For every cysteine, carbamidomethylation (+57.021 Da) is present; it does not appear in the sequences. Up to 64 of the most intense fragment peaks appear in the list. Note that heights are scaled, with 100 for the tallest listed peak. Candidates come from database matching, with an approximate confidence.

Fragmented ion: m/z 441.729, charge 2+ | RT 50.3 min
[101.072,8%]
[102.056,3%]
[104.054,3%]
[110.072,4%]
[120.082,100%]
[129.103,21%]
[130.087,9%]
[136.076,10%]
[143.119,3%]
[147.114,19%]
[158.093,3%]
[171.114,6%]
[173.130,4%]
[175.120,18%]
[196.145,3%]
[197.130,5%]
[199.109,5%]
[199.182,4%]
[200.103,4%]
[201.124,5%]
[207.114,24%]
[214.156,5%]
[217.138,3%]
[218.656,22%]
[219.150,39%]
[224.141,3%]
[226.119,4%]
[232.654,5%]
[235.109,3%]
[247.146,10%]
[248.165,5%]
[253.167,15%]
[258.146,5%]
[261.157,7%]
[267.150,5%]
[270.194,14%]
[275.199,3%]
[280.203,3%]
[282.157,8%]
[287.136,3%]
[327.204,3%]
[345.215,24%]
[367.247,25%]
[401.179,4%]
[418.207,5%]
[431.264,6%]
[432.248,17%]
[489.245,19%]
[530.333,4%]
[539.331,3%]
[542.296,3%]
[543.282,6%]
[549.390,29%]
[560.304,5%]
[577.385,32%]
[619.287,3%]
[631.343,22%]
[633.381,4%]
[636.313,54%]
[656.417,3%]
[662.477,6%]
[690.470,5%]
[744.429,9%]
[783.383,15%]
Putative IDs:
1) VFFANER	99%
PTMs: none; Calculated mass: 881.4396 Da; Matched intensity: 38%; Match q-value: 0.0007; Protein: DUF202 domain-containing protein (CAALFM_C300170CA, Q5A7L0); Residues: 18-24; Taxon: Candida albicans; Measured neutral mass: 881.443 Da; Order not fixed by the main ion series: N5-E6
Identified fragments:
120.082 → immonium F
636.313 → y(5)
219.150 → a(2)
489.245 → y(4)
175.120 → y(1)
783.383 → y(6)
247.146 → b(2)
418.207 → y(3)
401.179 → y(3)-NH3
158.093 → y(1)-NH3
619.287 → y(5)-NH3
287.136 → y(2)-NH3
102.056 → immonium E
Further peaks fit a co-eluting peptide: IRPPIIAQSPTK, charge 3, m/z 440.94; its peaks: y(1) 147.114, b(2) 270.194, y(3) 345.215, b(3) 367.247, y(4) 432.248, y(5) 560.304, b(5) 577.385, y(6) 631.343, b(6) 690.470, y(7) 744.429

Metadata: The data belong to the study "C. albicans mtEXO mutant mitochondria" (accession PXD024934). The material is from Candida albicans. Sample conditions: material: isolated mitochondria; extract: FASP trypsin digest. Proteins were cut into peptides with trypsin. Spectra from LTQ Orbitrap Elite, fragmentation method HCD.